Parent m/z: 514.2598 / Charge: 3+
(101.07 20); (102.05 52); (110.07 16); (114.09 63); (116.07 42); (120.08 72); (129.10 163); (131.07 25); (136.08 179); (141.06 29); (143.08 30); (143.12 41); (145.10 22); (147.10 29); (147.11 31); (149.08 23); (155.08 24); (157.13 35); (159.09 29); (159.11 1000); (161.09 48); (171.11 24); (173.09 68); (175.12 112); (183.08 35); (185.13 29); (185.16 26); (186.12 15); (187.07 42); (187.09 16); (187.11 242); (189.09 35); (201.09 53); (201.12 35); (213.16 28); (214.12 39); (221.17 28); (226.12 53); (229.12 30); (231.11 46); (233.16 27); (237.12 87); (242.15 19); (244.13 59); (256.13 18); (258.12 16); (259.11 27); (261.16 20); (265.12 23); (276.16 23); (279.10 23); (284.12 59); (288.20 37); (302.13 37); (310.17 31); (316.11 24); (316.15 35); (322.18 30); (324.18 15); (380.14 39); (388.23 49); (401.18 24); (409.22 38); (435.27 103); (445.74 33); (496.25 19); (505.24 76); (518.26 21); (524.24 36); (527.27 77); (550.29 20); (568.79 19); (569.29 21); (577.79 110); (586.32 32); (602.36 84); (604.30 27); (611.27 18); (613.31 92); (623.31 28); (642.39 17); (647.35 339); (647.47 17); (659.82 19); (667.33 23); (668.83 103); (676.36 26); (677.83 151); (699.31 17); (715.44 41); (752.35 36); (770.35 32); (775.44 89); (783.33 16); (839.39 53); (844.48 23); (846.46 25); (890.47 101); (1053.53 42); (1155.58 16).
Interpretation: SVEATYDKPDIFR (prob. 99%)
Molecular formula: C69H105N17O23
Precursor error: +0.4 ppm
Cleavages seen: 11 of 12
Annotation:
a2 159.11
y5 647.35
b2 187.11
immonium Y 136.08
y11^2 677.83
y1 175.12
y9^2 577.79
y11-H2O^2 668.83
y3 435.27
y7 890.47
y10^2 613.31
y6 775.44
internal TY-CO 237.12
y8^2 527.27
immonium F 120.08
internal AT 173.09
internal DK 244.13
internal EAT-H2O 284.12
internal EA 201.09
immonium E 102.05
y6^2 388.23
y8 1053.53
internal TYD 380.14
internal EAT 302.13
internal VE-CO 201.12
internal EA-H2O 183.08
b3 316.15
y7^2 445.74
internal VE 229.12
y2 322.18
y10-H2O^2 604.30
internal IF-CO 233.16
internal AT-H2O 155.08
internal YD 279.10
internal TY 265.12
internal AT-CO 145.10
y9-H2O^2 M+1 569.29
y8-H2O^2 518.26
internal IF 261.16
y4 550.29
y9-H2O^2 568.79
y5^2 324.18

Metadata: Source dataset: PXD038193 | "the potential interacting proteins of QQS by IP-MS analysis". The sample was prepared from Arabidopsis thaliana. Sample conditions: material: anthers; time: flower stage 12-15; genotype: QQS overexpression (35S:QQS-GFP); extract: anti-GFP immunoprecipitation. For digestion, trypsin was used. Spectra from LTQ, fragmentation method HCD.